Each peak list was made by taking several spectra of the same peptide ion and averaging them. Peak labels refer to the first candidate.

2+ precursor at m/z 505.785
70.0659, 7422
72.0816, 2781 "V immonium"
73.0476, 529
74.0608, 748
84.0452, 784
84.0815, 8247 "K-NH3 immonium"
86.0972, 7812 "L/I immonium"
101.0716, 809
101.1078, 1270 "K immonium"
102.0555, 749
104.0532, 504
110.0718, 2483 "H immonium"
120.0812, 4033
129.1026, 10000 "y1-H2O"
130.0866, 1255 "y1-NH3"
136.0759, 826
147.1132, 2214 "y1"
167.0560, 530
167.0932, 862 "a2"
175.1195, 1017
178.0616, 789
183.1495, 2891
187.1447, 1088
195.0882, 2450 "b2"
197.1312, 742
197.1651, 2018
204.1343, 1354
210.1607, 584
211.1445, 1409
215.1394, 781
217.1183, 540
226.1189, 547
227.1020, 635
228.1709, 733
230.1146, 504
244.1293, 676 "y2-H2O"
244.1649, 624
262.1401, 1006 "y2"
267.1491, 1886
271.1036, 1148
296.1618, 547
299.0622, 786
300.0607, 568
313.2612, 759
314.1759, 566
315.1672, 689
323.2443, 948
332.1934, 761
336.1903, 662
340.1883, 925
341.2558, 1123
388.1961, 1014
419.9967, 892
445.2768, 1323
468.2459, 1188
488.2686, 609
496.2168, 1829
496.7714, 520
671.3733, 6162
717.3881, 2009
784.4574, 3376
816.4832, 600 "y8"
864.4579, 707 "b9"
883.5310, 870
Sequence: GHSLALAVDK - fairly confident, 90%
Formula: C44H75N13O14
Matched intensity: 40%
Backbone bonds with an ion: 3 of 9

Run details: The biological material was derived from Escherichia coli. Peptides were fragmented with HCD.